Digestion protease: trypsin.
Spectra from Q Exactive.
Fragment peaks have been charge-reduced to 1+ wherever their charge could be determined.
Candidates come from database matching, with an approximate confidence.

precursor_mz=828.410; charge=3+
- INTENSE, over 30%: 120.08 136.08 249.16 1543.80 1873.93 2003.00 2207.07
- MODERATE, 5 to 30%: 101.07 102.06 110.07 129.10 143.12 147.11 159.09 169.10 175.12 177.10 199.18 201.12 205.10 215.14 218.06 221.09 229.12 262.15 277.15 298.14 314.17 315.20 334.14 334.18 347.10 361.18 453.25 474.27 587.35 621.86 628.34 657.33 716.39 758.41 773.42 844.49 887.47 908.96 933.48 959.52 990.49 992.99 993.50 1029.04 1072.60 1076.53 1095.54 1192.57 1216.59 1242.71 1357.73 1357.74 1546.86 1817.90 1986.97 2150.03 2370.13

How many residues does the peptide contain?
22 residues long.

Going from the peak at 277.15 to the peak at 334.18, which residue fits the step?
Gap of 57.03 observed, consistent with residue mass 57.02 for glycine (G).

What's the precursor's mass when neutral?
M = (m/z − 1.00728) × 3 = 2482.208 Da.

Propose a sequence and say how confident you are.
IYGFEGC[+57.0215]IGEDGLLDKELLGER (almost certain)

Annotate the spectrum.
{"102.06": "immonium E", "120.08": "immonium F", "136.08": "immonium Y", "175.12": "y1", "177.10": "int(GF-CO)", "201.12": "int(LD-CO)", "205.10": "int(GF)", "218.06": "int(GC[+57.0215])", "221.09": "int(YG)", "229.12": "int(LD)", "249.16": "a2", "277.15": "b2", "334.14": "int(GFE)", "334.18": "b3", "347.10": "int(EGC[+57.0215])", "361.18": "y3", "474.27": "y4", "587.35": "y5", "621.86": "y11(2+)", "716.39": "y6", "844.49": "y7", "908.96": "y16(2+)", "959.52": "y8", "992.99": "y18-H2O(2+)", "993.50": "y18-H2O(2+) 13C", "1072.60": "y9", "1242.71": "y11", "1357.73": "y12", "1543.80": "y14", "1873.93": "y17", "2003.00": "y18", "2150.03": "y19", "2207.07": "y20", "2370.13": "y21"}

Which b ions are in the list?
b2 and b3.